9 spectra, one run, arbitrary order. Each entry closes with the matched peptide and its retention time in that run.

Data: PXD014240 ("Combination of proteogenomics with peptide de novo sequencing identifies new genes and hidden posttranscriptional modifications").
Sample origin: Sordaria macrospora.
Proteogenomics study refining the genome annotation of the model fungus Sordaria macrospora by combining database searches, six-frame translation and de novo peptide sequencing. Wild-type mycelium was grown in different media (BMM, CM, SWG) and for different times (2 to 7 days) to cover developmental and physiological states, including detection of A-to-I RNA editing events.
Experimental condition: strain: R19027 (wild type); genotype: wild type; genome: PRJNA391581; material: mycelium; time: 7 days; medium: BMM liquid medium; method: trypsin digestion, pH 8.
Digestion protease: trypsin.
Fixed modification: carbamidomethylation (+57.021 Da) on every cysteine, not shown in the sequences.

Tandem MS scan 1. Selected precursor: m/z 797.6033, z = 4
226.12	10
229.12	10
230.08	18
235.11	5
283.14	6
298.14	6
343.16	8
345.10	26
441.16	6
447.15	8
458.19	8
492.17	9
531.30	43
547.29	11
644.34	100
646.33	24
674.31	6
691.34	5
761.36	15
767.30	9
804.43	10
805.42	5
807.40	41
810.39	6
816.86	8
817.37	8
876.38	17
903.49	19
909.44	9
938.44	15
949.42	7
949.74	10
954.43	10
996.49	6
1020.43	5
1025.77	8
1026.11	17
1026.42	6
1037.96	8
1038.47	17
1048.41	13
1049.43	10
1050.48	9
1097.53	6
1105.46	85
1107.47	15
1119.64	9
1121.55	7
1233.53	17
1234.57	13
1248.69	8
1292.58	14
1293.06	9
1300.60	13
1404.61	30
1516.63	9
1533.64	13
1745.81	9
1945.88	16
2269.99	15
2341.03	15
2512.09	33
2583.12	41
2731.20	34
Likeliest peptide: LN(deam)NDFAGDAGHEEALVEGNKGGDDDDGWLR 0.95
Marked peaks: 1105.46 is y10; 531.30 is y4; 2583.12 is y25; 2512.09 is y24; 1404.61 is y13; 345.10 is N(deam)ND internal; 646.33 is y5; 230.08 is N(deam)N internal; 1233.53 is y11; 876.38 is y7; 1945.88 is y18; 761.36 is y6; 1533.64 is y14; 229.12 is b2; 1516.63 is y14-NH3; 1745.81 is y16; 492.17 is N(deam)NDF internal; 343.16 is b3; 458.19 is b4; 1037.96 is y19++; 816.86 is y15++; 674.31 is y12++; 441.16 is b4-NH3
Recorded at 58.1 min

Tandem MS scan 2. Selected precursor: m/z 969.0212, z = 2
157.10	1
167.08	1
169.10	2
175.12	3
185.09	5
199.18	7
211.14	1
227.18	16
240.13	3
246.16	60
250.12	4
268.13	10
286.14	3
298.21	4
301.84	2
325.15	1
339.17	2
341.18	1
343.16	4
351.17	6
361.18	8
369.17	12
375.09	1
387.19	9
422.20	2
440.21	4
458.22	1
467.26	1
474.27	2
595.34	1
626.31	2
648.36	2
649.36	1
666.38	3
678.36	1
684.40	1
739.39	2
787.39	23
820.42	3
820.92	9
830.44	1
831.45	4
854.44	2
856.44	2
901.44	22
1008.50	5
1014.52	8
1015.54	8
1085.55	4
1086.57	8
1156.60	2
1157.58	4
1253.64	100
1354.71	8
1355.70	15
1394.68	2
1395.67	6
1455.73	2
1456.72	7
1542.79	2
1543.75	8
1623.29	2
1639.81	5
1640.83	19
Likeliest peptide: ILAPSTTPAAINPSELN(deam)AR 0.99
Marked peaks: 1253.64 is y12; 246.16 is y2; 787.39 is y7; 901.44 is y8; 227.18 is b2; 268.13 is PST-H2O internal; 387.19 is PSTT internal; 361.18 is y3; 1014.52 is y9; 1354.71 is y13; 199.18 is a2; 185.09 is PS internal; 1639.81 is y16; 298.21 is b3; 1085.55 is y10; 175.12 is y1; 666.38 is b7-H2O; 820.42 is y16++; 240.13 is PAA internal; 286.14 is PST internal; 474.27 is y4; 1455.73 is y14; 1156.60 is y11; 169.10 is AP internal; 1542.79 is y15; 157.10 is PS-CO internal; 684.40 is b7; 167.08 is PS-H2O internal; 467.26 is PAAIN internal; 341.18 is TPAA internal
Recorded at 61.2 min

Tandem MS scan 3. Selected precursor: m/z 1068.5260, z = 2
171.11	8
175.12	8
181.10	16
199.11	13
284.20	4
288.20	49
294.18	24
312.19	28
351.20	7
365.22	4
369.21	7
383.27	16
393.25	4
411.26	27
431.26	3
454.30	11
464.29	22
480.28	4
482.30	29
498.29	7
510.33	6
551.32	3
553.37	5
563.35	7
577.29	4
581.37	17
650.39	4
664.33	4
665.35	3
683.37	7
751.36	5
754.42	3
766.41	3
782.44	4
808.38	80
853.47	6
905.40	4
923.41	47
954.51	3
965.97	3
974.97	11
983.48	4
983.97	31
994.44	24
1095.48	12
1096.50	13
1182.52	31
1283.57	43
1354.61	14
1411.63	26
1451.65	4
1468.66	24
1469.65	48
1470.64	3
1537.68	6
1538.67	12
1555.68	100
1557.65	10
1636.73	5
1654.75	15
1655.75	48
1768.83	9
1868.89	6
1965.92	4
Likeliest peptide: VAPTLVSGGATSTAN(deam)GSSSSDLR 0.99
Marked peaks: 1555.68 is y17; 808.38 is y8; 288.20 is y2; 923.41 is y9; 1283.57 is y13; 1182.52 is y12; 482.30 is b5; 312.19 is PTL internal; 411.26 is PTLV internal; 1411.63 is y15; 294.18 is PTL-H2O internal; 994.44 is y10; 1468.66 is y16; 464.29 is b5-H2O; 581.37 is b6; 181.10 is PT-H2O internal; 1654.75 is y18; 1354.61 is y14; 1096.50 is y11 M+1; 199.11 is PT internal; 1095.48 is y11; 1538.67 is y17-NH3; 454.30 is a5; 974.97 is y21-NH3++; 171.11 is b2; 175.12 is y1; 563.35 is b6-H2O; 498.29 is PTLVS internal; 351.20 is b4-H2O; 369.21 is b4; 1868.89 is y20; 1537.68 is y17-H2O; 853.47 is b10; 553.37 is a6; 751.36 is y7; 1636.73 is y18-H2O; 782.44 is b9; 577.29 is y5; 983.48 is y21++; 664.33 is y6; 1965.92 is y21; 650.39 is b7-H2O; 905.40 is y9-H2O
Recorded at 41.7 min

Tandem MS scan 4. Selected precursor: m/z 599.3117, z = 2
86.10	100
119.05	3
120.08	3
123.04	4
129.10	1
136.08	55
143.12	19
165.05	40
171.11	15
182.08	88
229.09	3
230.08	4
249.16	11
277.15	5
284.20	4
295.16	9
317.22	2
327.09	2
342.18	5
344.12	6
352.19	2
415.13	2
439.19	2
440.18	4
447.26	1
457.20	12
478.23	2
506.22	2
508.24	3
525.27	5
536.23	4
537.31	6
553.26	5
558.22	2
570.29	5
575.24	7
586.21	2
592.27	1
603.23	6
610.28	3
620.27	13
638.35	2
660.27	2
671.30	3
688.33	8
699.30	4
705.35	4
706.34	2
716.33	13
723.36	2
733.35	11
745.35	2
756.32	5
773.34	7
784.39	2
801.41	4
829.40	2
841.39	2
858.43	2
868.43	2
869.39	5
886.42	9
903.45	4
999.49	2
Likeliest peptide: YIDNNLLGLY 0.99
Marked peaks: 86.10 is immonium L/I; 182.08 is y1; 136.08 is immonium Y; 143.12 is LG-CO internal; 171.11 is LG internal; 716.33 is b6-NH3; 620.27 is b5; 457.20 is IDNN internal; 733.35 is b6; 249.16 is a2; 886.42 is b8-NH3; 295.16 is y2; 603.23 is b5-NH3; 344.12 is DNN internal; 342.18 is NNL internal; 277.15 is b2; 284.20 is LLG internal; 705.35 is a6; 903.45 is b8; 230.08 is DN internal; 229.09 is NN internal; 829.40 is b7-NH3; 506.22 is b4; 352.19 is y3; 478.23 is a4; 447.26 is y4-H2O; 592.27 is a5
Recorded at 85.7 min

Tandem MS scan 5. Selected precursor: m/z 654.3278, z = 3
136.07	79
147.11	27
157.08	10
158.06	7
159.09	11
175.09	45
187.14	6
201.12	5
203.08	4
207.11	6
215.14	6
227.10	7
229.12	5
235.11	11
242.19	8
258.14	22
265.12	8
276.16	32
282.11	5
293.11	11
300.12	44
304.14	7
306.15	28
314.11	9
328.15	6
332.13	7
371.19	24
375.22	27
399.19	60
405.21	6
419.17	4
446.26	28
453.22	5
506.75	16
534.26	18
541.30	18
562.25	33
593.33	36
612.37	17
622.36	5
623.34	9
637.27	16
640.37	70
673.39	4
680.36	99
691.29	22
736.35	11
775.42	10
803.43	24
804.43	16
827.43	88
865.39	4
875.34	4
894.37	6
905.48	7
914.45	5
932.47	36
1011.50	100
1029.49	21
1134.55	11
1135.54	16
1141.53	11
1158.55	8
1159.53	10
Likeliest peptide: KLPSDVYEW(ox)FSFAVEK 0.90
Marked peaks: 1011.50 is y8-H2O; 680.36 is y6; 827.43 is y7; 640.37 is b6; 399.19 is PSDV internal; 300.12 is PSD internal; 593.33 is y5; 932.47 is b8; 562.25 is PSDVY internal; 276.16 is y2; 446.26 is y4; 306.15 is SFA internal; 375.22 is y3; 147.11 is y1; 803.43 is b7; 258.14 is y2-H2O; 691.29 is PSDVYE internal; 541.30 is b5; 612.37 is a6; 293.11 is YE internal; 1141.53 is y9-NH3; 159.09 is immonium W; 1134.55 is b9; 235.11 is FS internal; 623.34 is b6-NH3; 1158.55 is y9; 242.19 is b2; 265.12 is YE-CO internal; 405.21 is y7-H2O++; 207.11 is FS-CO internal; 201.12 is VE-CO internal; 453.22 is FSFA internal; 622.36 is b6-H2O; 914.45 is b8-H2O; 282.11 is PSD-H2O internal; 229.12 is VE internal
Recorded at 70.9 min

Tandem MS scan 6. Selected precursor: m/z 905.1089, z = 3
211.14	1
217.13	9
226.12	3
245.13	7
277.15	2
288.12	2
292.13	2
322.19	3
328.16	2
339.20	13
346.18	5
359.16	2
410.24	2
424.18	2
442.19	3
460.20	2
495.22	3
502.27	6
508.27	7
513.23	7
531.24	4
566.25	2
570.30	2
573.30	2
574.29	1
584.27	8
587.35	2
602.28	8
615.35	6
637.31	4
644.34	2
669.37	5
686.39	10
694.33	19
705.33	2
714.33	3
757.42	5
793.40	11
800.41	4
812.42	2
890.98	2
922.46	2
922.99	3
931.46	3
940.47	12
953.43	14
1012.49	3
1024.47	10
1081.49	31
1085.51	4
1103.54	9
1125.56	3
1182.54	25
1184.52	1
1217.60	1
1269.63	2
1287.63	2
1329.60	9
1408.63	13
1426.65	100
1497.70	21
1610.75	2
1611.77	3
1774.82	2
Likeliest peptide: ATASEAAPLQYLAPFTGACVGEWFR 0.99
Marked peaks: 1426.65 is y12; 1081.49 is y9; 1182.54 is y10; 1497.70 is y13; 694.33 is y5; 953.43 is y7; 339.20 is PLQ internal; 1408.63 is y12-H2O; 940.47 is b10; 793.40 is y6; 686.39 is PLQYLA internal; 1024.47 is y8; 1103.54 is b11; 217.13 is PF-CO internal; 1329.60 is y11; 584.27 is b7-H2O; 602.28 is b7; 508.27 is y3; 245.13 is PF internal; 513.23 is b6-H2O; 502.27 is PLQY internal; 615.35 is PLQYL internal; 346.18 is PFT internal; 531.24 is b6; 637.31 is y4; 442.19 is b5-H2O; 226.12 is b3-H2O; 322.19 is y2; 410.24 is APLQ internal; 460.20 is b5; 288.12 is ASE internal; 922.46 is b10-H2O; 328.16 is PFT-H2O internal; 277.15 is YL internal; 359.16 is ASEA internal; 812.42 is b9; 292.13 is QY internal; 211.14 is PL internal
Recorded at 106.7 min

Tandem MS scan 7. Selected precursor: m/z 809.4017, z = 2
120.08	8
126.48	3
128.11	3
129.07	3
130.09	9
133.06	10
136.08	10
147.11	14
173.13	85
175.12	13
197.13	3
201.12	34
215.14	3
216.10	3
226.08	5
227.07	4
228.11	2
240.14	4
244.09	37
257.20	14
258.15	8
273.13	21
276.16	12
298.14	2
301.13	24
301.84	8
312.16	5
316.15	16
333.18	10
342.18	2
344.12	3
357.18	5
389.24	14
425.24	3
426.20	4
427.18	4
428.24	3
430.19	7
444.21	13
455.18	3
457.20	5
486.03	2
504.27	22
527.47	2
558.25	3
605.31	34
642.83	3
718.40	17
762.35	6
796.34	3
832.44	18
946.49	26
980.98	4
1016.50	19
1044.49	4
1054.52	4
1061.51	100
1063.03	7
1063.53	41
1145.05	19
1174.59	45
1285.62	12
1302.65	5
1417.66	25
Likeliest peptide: SIDQLDNNLTDLEK 0.99
Marked peaks: 1061.51 is y9; 173.13 is a2; 1174.59 is y10; 244.09 is DQ internal; 605.31 is y5; 201.12 is b2; 946.49 is y8; 504.27 is y4; 832.44 is y7; 718.40 is y6; 316.15 is b3; 147.11 is y1; 389.24 is y3; 444.21 is b4; 276.16 is y2; 1285.62 is y11-NH3; 130.09 is y1-NH3; 258.15 is y2-H2O; 357.18 is IDQ internal; 1302.65 is y11; 457.20 is LDNN internal; 426.20 is b4-H2O; 427.18 is b4-NH3; 1044.49 is y9-NH3; 642.83 is y11-H2O++; 344.12 is DNN internal; 216.10 is DQ-CO internal; 215.14 is LT internal; 298.14 is b3-H2O; 342.18 is NNL internal
Recorded at 55.8 min

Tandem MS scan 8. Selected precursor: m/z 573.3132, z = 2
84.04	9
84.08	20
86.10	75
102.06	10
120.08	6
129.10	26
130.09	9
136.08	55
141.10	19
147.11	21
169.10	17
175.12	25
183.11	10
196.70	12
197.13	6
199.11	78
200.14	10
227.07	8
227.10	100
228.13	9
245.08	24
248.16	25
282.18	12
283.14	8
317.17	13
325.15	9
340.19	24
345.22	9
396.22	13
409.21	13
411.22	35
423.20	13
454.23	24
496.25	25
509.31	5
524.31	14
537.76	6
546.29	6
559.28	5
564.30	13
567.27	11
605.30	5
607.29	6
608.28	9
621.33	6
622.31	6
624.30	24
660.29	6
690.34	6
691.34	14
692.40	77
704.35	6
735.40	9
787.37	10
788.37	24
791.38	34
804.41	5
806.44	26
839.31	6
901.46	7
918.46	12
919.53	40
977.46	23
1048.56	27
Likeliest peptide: PELNPAIYTK 0.99
Marked peaks: 227.10 is b2; 199.11 is a2; 692.40 is y6; 86.10 is immonium L/I; 136.08 is immonium Y; 919.53 is y8; 411.22 is y3; 1048.56 is y9; 806.44 is y7; 129.10 is y1-H2O; 248.16 is y2; 454.23 is b4; 340.19 is b3; 147.11 is y1; 84.08 is immonium K-NH3; 141.10 is PA-CO internal; 169.10 is PA internal; 524.31 is y4; 396.22 is LNPA internal; 282.18 is PAI internal; 102.06 is immonium E; 200.14 is LN-CO internal; 735.40 is b7; 130.09 is y1-NH3; 84.04 is immonium E-H2O; 228.13 is LN internal; 283.14 is NPA internal; 622.31 is b6; 546.29 is PAIYT internal; 605.30 is b6-NH3
Recorded at 38.2 min

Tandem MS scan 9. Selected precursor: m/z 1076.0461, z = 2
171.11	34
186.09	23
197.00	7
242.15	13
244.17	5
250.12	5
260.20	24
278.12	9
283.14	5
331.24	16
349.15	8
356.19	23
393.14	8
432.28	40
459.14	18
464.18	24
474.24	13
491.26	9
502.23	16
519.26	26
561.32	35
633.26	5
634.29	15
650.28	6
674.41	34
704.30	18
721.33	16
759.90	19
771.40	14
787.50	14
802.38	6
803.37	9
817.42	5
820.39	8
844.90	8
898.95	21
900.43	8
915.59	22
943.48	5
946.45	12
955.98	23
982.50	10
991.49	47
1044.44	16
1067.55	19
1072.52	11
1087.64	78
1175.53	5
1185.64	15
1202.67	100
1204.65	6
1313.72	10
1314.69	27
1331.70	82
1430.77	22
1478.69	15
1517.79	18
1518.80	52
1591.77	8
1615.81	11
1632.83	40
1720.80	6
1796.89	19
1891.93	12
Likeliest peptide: AVANYDSVEN(deam)GDKIIETAIK 0.99
Marked peaks: 1202.67 is y11; 1331.70 is y12; 1087.64 is y10; 1632.83 is y15; 432.28 is y4; 561.32 is y5; 674.41 is y6; 171.11 is b2; 1314.69 is y12-NH3; 519.26 is b5; 260.20 is y2; 464.18 is ANYD internal; 356.19 is b4; 186.09 is AN internal; 915.59 is y8; 1430.77 is y13; 1067.55 is p-NH3++; 704.30 is b7-NH3; 1517.79 is y14; 331.24 is y3; 502.23 is b5-NH3; 634.29 is b6; 1185.64 is y11-NH3; 787.50 is y7; 242.15 is b3; 946.45 is b18++; 1891.93 is y17-H2O; 1615.81 is y15-NH3; 803.37 is b8-NH3; 278.12 is NY internal; 491.26 is a5; 393.14 is NYD internal; 820.39 is b8; 349.15 is ANY internal; 802.38 is b8-H2O; 250.12 is NY-CO internal
Recorded at 58.9 min